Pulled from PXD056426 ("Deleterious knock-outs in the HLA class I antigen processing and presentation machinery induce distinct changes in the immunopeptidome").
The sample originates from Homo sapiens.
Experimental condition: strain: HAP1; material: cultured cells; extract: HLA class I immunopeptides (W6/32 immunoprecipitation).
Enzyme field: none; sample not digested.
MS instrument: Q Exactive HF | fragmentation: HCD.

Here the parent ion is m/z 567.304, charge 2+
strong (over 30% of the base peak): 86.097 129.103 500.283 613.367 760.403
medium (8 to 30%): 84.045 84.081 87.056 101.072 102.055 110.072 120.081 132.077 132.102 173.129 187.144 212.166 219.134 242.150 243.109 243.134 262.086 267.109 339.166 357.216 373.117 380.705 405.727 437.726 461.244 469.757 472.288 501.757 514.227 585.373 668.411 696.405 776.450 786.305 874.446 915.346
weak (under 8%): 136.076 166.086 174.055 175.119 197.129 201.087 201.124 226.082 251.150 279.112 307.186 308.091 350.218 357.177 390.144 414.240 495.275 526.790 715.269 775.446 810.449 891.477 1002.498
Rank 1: RETIIM[Oxidation]NQI - very high
Modifications: oxidation on M6; Formula: C47H84N14O16S; Calculated monoisotopic mass: 1132.5910 Da; Bonds covered: 5 of 8; Protein match: Serine/threonine-protein phosphatase 2A 65 kDa regulatory subunit A beta isoform (PPP2R1B, P30154); Residues: 330-338
Identified fragments: imm(E-18) (84.045) | imm(L/I) (86.097) | imm(N) (87.056) | imm(Q) (101.072) | imm(E) (102.055) | y1 (132.102) | y2-18 (242.150) | int(NQ) (243.109) | y2-17 (243.134) | int(M[Oxidation]N) (262.086) | b5(2+) (307.186) | y3-17 (357.177) | b6(2+) (380.705) | int(M[Oxidation]NQ) (390.144) | b7(2+) (437.726) | a4 (472.288) | b4 (500.283) | b8(2+) (501.757) | a5 (585.373) | b5 (613.367) | b6-64 (696.405) | b6 (760.403) | b7-64 (810.449) | b7 (874.446) | b8 (1002.498)